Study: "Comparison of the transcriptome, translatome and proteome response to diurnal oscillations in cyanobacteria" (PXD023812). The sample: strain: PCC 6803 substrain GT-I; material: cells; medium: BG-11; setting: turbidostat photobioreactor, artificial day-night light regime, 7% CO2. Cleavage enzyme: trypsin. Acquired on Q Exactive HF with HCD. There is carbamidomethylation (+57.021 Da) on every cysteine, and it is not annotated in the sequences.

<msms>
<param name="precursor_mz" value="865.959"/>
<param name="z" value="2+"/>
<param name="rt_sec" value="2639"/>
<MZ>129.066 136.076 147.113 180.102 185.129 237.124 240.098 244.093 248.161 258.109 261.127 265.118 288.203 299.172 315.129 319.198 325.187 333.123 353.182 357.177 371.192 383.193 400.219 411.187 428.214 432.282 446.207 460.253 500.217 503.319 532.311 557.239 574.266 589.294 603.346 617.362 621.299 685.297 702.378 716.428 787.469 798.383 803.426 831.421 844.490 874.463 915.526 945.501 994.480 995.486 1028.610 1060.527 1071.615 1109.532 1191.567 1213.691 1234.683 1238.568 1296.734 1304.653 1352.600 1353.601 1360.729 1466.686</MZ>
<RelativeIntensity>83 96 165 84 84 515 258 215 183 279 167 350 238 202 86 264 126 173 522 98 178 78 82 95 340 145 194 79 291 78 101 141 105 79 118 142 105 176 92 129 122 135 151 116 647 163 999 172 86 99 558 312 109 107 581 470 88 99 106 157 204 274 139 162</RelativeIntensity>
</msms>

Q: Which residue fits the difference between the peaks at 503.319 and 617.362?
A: The gap comes to 114.043. The residue that fits is asparagine (N), residue mass 114.043.

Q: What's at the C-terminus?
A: Residue: lysine (K).

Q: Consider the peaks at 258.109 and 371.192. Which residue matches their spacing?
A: Measured gap 113.083 versus residue mass 113.084: a match to leucine or isoleucine (L/I).

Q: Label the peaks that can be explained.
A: {"147.113": "y(1)", "248.161": "y(2)", "319.198": "y(3)", "432.282": "y(4)", "503.319": "y(5)", "617.362": "y(6)", "787.469": "y(8)", "844.490": "y(9)", "915.526": "y(10)", "1028.610": "y(11)", "1213.691": "y(13)", "1360.729": "y(14)", "258.109": "b(2)", "371.192": "b(3)", "1296.734": "y(14)-CH4SO", "240.098": "b(2)-H2O", "353.182": "b(3)-H2O", "500.217": "b(4)-H2O", "557.239": "b(5)-H2O", "685.297": "b(6)-H2O", "798.383": "b(7)-H2O", "129.066": "int. AG", "261.127": "int. LM[Oxidation]", "333.123": "int. M[Oxidation]GQ", "446.207": "int. QLM[Oxidation]G"}

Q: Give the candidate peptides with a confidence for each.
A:
* EQLM[Oxidation]GQIAGGINALATK (99%)
Likely interfering peptide: LANEIMDAANETGAAIK/2 at m/z 866.43, with b(2) 185.129, b(3) 299.172, b(4) 428.214, y(8) 803.426, y(9) 874.463, y(10) 945.501, y(11) 1060.527, y(12) 1191.567, y(13) 1304.653